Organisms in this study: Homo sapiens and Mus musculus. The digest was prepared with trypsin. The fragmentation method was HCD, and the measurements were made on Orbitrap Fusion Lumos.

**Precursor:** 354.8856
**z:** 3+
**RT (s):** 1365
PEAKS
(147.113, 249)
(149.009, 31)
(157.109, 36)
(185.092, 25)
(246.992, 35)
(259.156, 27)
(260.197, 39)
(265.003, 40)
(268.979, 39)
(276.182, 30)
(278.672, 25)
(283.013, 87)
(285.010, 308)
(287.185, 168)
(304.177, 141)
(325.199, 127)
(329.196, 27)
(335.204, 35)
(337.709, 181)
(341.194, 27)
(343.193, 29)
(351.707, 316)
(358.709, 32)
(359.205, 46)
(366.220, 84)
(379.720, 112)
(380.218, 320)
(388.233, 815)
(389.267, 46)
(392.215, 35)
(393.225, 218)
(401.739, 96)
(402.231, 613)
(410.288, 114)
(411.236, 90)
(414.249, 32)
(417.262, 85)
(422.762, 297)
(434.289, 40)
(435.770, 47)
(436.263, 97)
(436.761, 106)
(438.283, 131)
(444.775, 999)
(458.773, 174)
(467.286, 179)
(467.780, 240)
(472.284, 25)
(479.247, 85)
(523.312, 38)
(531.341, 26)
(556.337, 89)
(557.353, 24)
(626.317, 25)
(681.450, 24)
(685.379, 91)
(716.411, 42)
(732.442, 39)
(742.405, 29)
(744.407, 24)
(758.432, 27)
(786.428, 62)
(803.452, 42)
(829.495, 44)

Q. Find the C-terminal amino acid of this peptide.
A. Lysine (K)

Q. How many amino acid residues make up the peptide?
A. The peptide is 8 residues long.

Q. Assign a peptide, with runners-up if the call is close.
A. RFLRETLK
ID confidence: 0.99

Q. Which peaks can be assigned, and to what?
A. {"147.113": "y1", "260.197": "y2", "276.182": "a2", "278.672": "b4-NH3++", "287.185": "b4++", "304.177": "b2", "343.193": "b5-NH3++", "351.707": "b5++", "389.267": "a3", "393.225": "b6-H2O++", "402.231": "b6++", "417.262": "b3", "458.773": "b7++", "556.337": "b4-NH3", "685.379": "b5-NH3", "786.428": "b6-NH3", "803.452": "b6"}

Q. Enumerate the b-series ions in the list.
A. b2, b3, b4, b5, b6 and b7.

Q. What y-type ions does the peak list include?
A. y1 and y2.

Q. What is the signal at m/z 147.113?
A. m/z 147.113 is assigned as y1, that is, the last residue (K), charge 1+.